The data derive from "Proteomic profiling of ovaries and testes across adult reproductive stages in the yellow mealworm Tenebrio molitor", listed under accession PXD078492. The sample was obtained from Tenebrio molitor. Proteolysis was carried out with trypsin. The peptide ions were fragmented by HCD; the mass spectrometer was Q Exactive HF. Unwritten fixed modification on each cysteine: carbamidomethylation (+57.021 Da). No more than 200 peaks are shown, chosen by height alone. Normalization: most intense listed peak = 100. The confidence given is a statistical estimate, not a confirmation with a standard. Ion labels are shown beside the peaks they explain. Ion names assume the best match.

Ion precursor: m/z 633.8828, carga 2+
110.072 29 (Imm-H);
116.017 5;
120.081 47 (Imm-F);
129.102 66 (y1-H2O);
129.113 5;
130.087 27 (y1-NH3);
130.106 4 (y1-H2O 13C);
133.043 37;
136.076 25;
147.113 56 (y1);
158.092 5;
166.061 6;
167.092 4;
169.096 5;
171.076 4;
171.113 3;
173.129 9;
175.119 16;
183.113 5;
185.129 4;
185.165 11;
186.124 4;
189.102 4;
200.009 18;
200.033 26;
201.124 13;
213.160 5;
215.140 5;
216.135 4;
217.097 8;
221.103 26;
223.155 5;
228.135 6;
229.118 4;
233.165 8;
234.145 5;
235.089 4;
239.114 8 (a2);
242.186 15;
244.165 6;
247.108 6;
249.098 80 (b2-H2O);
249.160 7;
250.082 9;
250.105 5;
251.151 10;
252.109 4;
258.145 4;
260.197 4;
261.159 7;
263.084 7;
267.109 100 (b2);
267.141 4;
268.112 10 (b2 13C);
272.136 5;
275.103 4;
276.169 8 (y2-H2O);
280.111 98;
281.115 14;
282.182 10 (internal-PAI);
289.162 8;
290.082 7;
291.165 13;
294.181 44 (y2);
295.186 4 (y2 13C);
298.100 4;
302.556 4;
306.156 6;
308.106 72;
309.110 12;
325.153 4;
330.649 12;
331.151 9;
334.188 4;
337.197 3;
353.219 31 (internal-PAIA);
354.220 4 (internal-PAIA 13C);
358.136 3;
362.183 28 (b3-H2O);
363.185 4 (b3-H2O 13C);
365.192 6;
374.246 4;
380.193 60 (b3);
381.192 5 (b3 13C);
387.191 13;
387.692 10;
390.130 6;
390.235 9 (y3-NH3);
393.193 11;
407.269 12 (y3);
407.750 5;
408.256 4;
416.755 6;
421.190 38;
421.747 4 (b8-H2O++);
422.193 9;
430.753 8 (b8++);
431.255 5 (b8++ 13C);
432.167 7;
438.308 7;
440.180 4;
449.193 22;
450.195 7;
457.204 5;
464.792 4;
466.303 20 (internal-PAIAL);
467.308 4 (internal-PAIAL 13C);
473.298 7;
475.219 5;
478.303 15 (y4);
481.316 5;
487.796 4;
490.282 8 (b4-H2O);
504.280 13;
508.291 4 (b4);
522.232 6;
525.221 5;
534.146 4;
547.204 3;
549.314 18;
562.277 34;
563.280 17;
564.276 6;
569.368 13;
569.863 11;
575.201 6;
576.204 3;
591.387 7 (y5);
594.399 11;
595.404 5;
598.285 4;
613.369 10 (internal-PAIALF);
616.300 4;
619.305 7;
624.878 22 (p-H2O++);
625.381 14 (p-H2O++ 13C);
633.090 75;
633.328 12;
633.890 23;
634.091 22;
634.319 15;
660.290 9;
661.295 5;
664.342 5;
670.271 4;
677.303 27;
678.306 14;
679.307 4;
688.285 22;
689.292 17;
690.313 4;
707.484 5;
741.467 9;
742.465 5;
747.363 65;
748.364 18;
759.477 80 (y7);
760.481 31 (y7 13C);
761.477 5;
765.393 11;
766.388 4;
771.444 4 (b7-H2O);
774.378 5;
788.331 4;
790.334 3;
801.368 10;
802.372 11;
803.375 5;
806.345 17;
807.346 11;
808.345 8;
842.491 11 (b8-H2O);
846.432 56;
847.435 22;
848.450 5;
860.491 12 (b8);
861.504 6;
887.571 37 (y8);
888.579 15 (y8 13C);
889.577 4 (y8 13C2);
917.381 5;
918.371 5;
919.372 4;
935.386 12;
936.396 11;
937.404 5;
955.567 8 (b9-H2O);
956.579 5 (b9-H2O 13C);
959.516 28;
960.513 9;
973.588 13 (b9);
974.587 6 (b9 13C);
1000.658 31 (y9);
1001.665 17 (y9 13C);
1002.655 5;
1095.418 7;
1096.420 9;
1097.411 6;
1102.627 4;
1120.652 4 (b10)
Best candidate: EHLKPAIALFK
Estimated confidence: 99%
Other candidates: none
Molecular formula: C61H99N15O14 | Mass error: +1.1 ppm | Backbone bonds with an ion: 8 of 10 | Precursor neutral mass: 1265.751 Da | Stretches of unproven order: E1-H2, P5-A6